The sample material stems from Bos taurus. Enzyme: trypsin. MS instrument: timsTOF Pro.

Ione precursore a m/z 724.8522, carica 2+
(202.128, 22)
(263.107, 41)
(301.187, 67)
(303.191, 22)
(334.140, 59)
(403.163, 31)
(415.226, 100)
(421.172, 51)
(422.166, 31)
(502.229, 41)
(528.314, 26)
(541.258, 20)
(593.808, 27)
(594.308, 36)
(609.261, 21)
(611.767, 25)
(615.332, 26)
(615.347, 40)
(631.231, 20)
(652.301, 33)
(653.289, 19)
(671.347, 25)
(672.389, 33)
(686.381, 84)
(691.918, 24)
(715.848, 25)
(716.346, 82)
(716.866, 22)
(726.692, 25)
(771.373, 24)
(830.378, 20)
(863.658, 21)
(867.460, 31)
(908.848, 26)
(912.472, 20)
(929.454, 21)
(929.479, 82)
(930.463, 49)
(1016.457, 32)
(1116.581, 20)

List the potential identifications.
1. FDASVDQASINPGK, probability 99%

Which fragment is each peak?
mz,ion
263.107,b2
301.187,y3
334.140,b3
403.163,b4-H2O
415.226,y4
421.172,b4
502.229,b5-H2O
528.314,y5
593.808,y12++
594.308,y12++ isotope
615.347,y6
686.381,y7
715.848,precursor-H2O++
716.346,precursor-NH3++
929.479,y9
1016.457,b10-H2O

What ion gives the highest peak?
m/z 415.226 represents y4, namely the last 4 residues (NPGK), charge 1+.

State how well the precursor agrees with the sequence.
The calculated m/z equals 724.8544; accordingly, the error equals -3.1 ppm.

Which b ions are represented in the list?
b2, b3 and b4.